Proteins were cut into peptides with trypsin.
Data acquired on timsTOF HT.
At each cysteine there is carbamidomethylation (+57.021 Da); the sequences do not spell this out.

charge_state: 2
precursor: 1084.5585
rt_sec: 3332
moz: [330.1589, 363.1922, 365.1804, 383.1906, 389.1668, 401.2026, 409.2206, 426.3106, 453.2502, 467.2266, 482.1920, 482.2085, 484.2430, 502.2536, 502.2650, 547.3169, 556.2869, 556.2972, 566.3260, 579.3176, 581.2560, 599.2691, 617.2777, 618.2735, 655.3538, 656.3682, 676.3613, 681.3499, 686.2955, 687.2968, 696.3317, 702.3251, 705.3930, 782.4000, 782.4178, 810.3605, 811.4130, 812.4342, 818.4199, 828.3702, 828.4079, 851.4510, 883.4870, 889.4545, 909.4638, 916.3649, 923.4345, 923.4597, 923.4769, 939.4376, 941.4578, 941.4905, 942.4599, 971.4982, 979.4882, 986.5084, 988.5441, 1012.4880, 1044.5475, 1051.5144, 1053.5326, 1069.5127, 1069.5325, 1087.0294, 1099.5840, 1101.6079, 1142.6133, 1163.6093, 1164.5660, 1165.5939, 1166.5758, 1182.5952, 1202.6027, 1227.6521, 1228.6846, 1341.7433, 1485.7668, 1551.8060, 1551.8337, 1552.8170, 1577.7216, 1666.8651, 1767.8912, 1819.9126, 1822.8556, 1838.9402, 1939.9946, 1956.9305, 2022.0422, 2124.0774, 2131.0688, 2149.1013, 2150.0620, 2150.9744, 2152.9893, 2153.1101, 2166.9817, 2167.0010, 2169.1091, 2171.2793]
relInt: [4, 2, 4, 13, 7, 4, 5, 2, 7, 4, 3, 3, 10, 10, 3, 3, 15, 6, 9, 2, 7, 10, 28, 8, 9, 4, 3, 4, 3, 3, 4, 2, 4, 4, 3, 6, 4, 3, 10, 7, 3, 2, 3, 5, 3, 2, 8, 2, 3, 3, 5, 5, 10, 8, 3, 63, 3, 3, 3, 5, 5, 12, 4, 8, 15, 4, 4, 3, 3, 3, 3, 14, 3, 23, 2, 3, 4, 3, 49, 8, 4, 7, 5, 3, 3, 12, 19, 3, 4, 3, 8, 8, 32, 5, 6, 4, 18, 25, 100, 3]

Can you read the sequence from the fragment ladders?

The precursor appears at m/z 1084.5585 with charge 2+; its neutral mass is 2167.102 Da.

For the y series, read from the C-terminus and start from water plus a proton (19.018):
y 409.2206: +390.2028 = a gap, not read here
y 556.2869: +147.0663 = F
y 655.3538: +99.0669 = V
y 818.4199: +163.0661 = Y
y 889.4545: +71.0346 = A
y 986.5084: +97.0539 = P
y 1099.5840: +113.0756 = L/I
y 1227.6521: +128.0681 = Q
y 1551.8337: +324.1816 = a gap, not read here
y 1666.8651: +115.0314 = D
y 1838.9402: +172.0751 = a mass that would fit A + T
y 1939.9946: +101.0544 = T
Final y -> MH+: 228.12 = a mass that would fit D + L/I, or E + V

b ions, from the N-terminus, starting at a proton (1.007):
b 401.2026: +400.1953 = a gap, not read here
b 502.2536: +101.0510 = T
b 617.2777: +115.0241 = D
b 828.3702: +211.0925 = a mass that would fit N + P
b 941.4578: +113.0876 = L/I
b 1069.5127: +128.0549 = Q
b 1182.5952: +113.0825 = L/I

From b 401.2026, y 1838.9402 and the neutral mass: 71.03 = A

These steps get as far as <gap 228.12>TATD<gap 211.0925>LQLPAYVF<gap 390.2028>, leaving the gaps open. Any L could be I.

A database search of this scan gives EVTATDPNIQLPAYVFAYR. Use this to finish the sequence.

228.12 Da is EV, whose residues add up to 228.111.
211.0925 Da is PN, whose residues add up to 211.096.
390.2028 Da is AYR, whose residues add up to 390.202.
Whole peptide: calculated 2167.095 Da, measured 2167.102.

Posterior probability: 0.99
Annotated peaks: y3 = 409.2206, y4 = 556.2869, y5 = 655.3538, y6 = 818.4199, y7 = 889.4545, y8 = 986.5084, y9 = 1099.5840, y10 = 1227.6521, y13 = 1551.8337, y14 = 1666.8651, y15 = 1767.8912, y16 = 1838.9402, y17 = 1939.9946, b4 = 401.2026, b5 = 502.2536, b6 = 617.2777, b8 = 828.3702, b9 = 941.4578, b10 = 1069.5127, b11 = 1182.5952, y18-NH3 = 2022.0422, b4-H2O = 383.1906, b5-H2O = 484.2430, b6-H2O = 599.2691, b8-H2O = 810.3605, b9-H2O = 923.4345, b10-H2O = 1051.5144, internal TATD = 389.1668, internal PNIQL = 566.3260